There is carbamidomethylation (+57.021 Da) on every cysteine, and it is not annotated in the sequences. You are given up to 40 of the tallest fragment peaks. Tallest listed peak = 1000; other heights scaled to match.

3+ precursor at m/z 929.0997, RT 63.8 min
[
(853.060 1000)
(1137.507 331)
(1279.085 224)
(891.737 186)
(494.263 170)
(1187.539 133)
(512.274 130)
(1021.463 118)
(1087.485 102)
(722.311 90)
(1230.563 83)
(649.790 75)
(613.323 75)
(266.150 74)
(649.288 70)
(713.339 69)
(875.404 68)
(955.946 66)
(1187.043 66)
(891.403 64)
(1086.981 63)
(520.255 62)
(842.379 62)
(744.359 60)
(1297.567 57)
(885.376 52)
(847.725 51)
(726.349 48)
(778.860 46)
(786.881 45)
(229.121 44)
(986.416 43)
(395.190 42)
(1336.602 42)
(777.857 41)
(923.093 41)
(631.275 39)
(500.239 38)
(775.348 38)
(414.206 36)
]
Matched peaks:
520.255	y5
722.311	y7
885.376	y8
986.416	y9
1297.567	y12
649.288	y12^2
713.339	y13^2
777.857	y14^2
842.379	y15^2
955.946	y17^2
1021.463	y18^2
1086.981	y19^2
1137.507	y20^2
1187.043	y21^2
1230.563	y22^2
1279.085	y23^2
853.060	y23^3
1336.602	y24^2
891.403	y24^3
229.121	b2
512.274	b5
613.323	b6
744.359	b7
875.404	b8
395.190	b4-H2O
494.263	b5-H2O
726.349	b7-H2O
923.093	prec-H2O^3
649.790	y12^2+i
891.737	y24^3+i
1087.485	y19^2+i
1187.539	y21^2+i
Best hit: IDPSVTMMQVEEKPDVTYSDVGGCK
Estimated confidence: firm
Close rivals: none
Formula: C117H189N29O43S3
Precursor mass error: +4.2 ppm
Explained intensity: 91%
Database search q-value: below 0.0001
Order taken from the database: Q9-V10, P14-V16, S19-D20, V21-K25

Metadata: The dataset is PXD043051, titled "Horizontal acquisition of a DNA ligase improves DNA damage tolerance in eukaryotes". In terms of species, the sample is from Adineta vaga. The sample: material: whole animal soluble protein extract. Enzymatic digestion was performed using trypsin. The peptides were measured on timsTOF Pro.